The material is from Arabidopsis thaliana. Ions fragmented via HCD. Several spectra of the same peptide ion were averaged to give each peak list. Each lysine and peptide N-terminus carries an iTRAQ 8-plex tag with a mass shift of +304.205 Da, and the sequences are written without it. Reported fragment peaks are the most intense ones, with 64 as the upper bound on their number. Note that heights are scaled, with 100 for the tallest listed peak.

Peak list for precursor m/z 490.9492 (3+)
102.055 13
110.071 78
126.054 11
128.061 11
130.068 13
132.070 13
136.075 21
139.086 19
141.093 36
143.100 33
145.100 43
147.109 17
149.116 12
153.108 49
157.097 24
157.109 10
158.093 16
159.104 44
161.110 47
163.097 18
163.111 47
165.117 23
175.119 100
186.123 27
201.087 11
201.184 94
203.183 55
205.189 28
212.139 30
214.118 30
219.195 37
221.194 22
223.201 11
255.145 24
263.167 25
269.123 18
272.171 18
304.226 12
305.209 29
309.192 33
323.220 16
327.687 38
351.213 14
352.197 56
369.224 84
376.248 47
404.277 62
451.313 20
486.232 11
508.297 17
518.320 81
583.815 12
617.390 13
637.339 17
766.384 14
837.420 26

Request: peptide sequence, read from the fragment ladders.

For the precursor at m/z 490.9492 in charge state 3+, the neutral mass is 1469.826 Da.

y series from the C-terminal end, starting value H2O + H+ (19.018):
y1 175.119: +156.101 = R
y2 272.171: +97.052 = P
y3 369.224: +97.053 = P
The whole peptide (MH+) lies 1101.61 above the last y ion, matching unidentified residues

b series from the N-terminal end, starting value H+ (1.007):
b1 404.277: +403.270 = V with the terminal +304.21
b2 518.320: +114.043 = N
b3 617.390: +99.070 = V

Between the cleavages of b 617.390 and y 369.224, by the precursor mass: 485.23 = unidentified residues

Result: VNV[485.23]PPR, incomplete where a mass is shown.

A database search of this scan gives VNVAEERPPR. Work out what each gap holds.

- AEER: calculated 485.223, observed 485.23
Peptide mass: 1469.826 Da (calculated).

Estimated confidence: near certain, 99%
Peak labels: 102.06 [imm. E], 157.11 [y1-H2O], 158.09 [y1-NH3], 175.12 [y1], 255.15 [y2-NH3], 263.17 [y4^2], 272.17 [y2], 305.21 [cleaved tag], 327.69 [y5^2], 351.21 [y3-H2O], 352.20 [y3-NH3], 369.22 [y3], 404.28 [b1], 486.23 [internal AEER], 508.30 [y4-NH3], 518.32 [b2], 617.39 [b3], 637.34 [y5-NH3], 766.38 [y6-NH3], 837.42 [y7-NH3]